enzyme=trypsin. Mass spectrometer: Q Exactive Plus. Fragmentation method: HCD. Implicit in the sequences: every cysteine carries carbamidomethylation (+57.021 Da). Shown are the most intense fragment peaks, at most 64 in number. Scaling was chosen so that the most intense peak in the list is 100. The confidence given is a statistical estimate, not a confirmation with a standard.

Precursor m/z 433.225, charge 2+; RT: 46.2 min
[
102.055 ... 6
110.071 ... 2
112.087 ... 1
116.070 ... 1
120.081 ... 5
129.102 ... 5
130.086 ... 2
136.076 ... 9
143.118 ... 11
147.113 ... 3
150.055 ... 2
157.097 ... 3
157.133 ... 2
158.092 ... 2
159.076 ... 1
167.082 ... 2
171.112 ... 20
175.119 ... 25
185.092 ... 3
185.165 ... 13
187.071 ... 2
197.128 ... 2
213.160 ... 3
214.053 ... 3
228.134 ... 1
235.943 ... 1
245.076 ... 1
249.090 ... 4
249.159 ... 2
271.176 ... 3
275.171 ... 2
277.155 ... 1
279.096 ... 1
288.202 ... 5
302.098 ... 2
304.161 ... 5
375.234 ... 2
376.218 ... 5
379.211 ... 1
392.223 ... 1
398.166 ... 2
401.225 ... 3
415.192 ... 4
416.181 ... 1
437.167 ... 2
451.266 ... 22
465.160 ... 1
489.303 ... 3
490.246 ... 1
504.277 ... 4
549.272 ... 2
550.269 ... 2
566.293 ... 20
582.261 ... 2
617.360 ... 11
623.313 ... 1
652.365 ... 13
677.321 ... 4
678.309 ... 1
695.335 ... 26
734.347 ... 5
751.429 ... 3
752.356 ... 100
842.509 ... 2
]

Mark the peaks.
immonium E (102.055); immonium R-17 (112.087); immonium Y (136.076); a2 (143.118); y1-17 (158.092); GE-28 internal (159.076); b2 (171.112); y1 (175.119); GE internal (187.071); ED internal (245.076); YL-28 internal (249.159); y2-17 (271.176); YL internal (277.155); DY internal (279.096); y2 (288.202); GED internal (302.098); y3 (451.266); GEDY internal (465.160); y4 (566.293); y5-18 (677.321); y5-17 (678.309); y5 (695.335); y6-18 (734.347); y6 (752.356)

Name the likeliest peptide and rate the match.
LGEDYLR
Certainty: very strong, 99%

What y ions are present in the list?
y1, y2, y3, y4, y5 and y6.

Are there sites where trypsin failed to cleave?
Missed sites: 0.

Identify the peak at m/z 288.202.
The signal at m/z 288.202 is annotated y2: the last 2 residues (LR), charge 1+.